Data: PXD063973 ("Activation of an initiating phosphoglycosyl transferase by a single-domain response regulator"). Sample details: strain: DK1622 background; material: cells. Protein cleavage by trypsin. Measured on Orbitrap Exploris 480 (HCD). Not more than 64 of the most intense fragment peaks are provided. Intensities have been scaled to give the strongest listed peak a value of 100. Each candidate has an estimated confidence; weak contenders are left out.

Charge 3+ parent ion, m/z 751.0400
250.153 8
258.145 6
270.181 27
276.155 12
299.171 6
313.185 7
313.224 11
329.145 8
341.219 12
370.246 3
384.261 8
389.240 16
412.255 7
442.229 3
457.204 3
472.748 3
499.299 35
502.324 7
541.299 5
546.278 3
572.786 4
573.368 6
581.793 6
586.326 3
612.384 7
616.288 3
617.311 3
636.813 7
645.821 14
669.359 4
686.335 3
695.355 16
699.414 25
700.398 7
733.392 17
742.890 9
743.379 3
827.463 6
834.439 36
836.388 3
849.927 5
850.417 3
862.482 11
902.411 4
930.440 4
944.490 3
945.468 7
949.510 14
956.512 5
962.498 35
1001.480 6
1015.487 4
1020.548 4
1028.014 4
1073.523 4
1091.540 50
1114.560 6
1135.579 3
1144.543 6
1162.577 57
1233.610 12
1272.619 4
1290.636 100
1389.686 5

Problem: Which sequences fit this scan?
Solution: KQIDTLQEC(cam)DASYSLPGVAR - 0.99

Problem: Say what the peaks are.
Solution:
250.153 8 y5^2+
258.145 6 unassigned
270.181 27 unassigned
276.155 12 unassigned
299.171 6 unassigned
313.185 7 unassigned
313.224 11 unassigned
329.145 8 unassigned
341.219 12 unassigned
370.246 3 b3
384.261 8 unassigned
389.240 16 unassigned
412.255 7 unassigned
442.229 3 unassigned
457.204 3 unassigned
472.748 3 unassigned
499.299 35 y5
502.324 7 unassigned
541.299 5 unassigned
546.278 3 unassigned
572.786 4 unassigned
573.368 6 unassigned
581.793 6 unassigned
586.326 3 b5
612.384 7 y6
616.288 3 b10^2+
617.311 3 unassigned
636.813 7 unassigned
645.821 14 unassigned
669.359 4 unassigned
686.335 3 unassigned
695.355 16 unassigned
699.414 25 b6
700.398 7 unassigned
733.392 17 unassigned
742.890 9 unassigned
743.379 3 unassigned
827.463 6 b7
834.439 36 unassigned
836.388 3 unassigned
849.927 5 unassigned
850.417 3 unassigned
862.482 11 y8
902.411 4 unassigned
930.440 4 unassigned
944.490 3 unassigned
945.468 7 unassigned
949.510 14 y9
956.512 5 b8
962.498 35 unassigned
1001.480 6 unassigned
1015.487 4 unassigned
1020.548 4 y10
1028.014 4 unassigned
1073.523 4 unassigned
1091.540 50 unassigned
1114.560 6 unassigned
1135.579 3 y11
1144.543 6 unassigned
1162.577 57 unassigned
1233.610 12 unassigned
1272.619 4 unassigned
1290.636 100 unassigned
1389.686 5 unassigned
Probably co-isolated: LVGAAEQTC(cam)ALLEK, charge 2, m/z 751.90; its peaks: 270.18 (b3); 276.16 (y2); 341.22 (b4); 389.24 (y3); 412.26 (b5); 502.32 (y4); 541.30 (b6); 669.36 (b7); 733.39 (y6); 834.44 (y7); 930.44 (b9); 962.50 (y8); 1001.48 (b10); 1091.54 (y9); 1114.56 (b11); 1162.58 (y10); 1233.61 (y11); 1290.64 (y12)